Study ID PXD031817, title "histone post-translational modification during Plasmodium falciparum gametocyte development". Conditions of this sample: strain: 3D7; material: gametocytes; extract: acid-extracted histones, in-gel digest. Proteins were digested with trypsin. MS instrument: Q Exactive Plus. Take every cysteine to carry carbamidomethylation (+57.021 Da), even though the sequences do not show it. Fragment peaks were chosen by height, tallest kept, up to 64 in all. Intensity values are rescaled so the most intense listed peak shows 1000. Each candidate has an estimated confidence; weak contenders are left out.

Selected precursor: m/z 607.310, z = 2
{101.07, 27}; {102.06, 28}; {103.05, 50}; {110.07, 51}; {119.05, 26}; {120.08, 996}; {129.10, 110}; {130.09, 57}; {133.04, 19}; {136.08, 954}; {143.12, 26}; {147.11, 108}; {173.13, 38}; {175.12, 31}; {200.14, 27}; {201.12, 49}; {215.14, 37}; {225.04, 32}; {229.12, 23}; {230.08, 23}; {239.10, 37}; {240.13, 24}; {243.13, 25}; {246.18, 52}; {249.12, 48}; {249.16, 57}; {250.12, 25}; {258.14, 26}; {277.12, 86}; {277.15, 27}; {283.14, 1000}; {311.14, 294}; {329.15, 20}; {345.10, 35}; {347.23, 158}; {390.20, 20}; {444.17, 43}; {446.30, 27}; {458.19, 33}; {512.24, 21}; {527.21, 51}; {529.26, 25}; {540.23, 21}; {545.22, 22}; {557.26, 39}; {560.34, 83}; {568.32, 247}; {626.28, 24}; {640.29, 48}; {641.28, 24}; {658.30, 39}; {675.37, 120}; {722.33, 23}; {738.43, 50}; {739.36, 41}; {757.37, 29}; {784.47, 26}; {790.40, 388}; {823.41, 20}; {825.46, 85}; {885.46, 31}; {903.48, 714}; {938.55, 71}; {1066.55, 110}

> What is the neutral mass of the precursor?
Multiplying (m/z − 1.00728) by 2 gives a neutral mass of 1212.605 Da.

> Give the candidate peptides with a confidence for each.
FYLDDNVTVK
P(correct): 99%
Could also be: none in contention

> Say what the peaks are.
283.14 -> a2, 120.08 -> F immonium, 136.08 -> Y immonium, 903.48 -> y8, 790.40 -> y7, 311.14 -> b2, 347.23 -> y3, 675.37 -> y6, 1066.55 -> y9, 129.10 -> y1-H2O, 147.11 -> y1, 560.34 -> y5, 249.16 -> int YL-CO, 130.09 -> y1-NH3, 246.18 -> y2, 201.12 -> int VT, 444.17 -> int DDNV, 173.13 -> int VT-CO, 345.10 -> int DDN, 458.19 -> int LDDN, 885.46 -> y8-H2O, 277.15 -> int YL, 446.30 -> y4, 229.12 -> int LD, 230.08 -> int DN, 329.15 -> int DNV

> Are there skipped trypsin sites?
None were missed.

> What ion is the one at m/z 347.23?
m/z 347.23 is assigned as y3, that is, the last 3 residues (TVK), charge 1+.

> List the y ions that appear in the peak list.
y1, y2, y3, y4, y5, y6, y7, y8 and y9.